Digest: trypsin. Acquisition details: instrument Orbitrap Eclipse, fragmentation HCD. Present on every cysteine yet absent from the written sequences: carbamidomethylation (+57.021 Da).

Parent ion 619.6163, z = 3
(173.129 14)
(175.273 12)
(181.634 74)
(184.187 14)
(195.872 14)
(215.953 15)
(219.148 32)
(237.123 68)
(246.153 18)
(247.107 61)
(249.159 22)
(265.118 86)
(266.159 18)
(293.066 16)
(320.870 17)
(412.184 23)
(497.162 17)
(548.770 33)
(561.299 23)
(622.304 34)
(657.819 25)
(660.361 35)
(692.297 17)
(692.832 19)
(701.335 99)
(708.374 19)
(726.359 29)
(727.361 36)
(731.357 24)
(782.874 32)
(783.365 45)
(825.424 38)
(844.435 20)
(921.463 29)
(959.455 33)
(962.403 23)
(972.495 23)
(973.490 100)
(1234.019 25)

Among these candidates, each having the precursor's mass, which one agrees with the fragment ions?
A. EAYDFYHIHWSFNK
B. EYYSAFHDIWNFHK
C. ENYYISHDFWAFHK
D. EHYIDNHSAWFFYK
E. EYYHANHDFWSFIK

(B)

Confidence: 99%
Explained peaks: [(265.118, "a2"), (266.159, "y2-H2O"), (548.770, "y8 2+"), (622.304, "y9 2+"), (657.819, "y10 2+"), (692.832, "y11-NH3 2+"), (701.335, "y11 2+"), (731.357, "y5"), (782.874, "y12 2+"), (844.435, "y6"), (959.455, "y7")]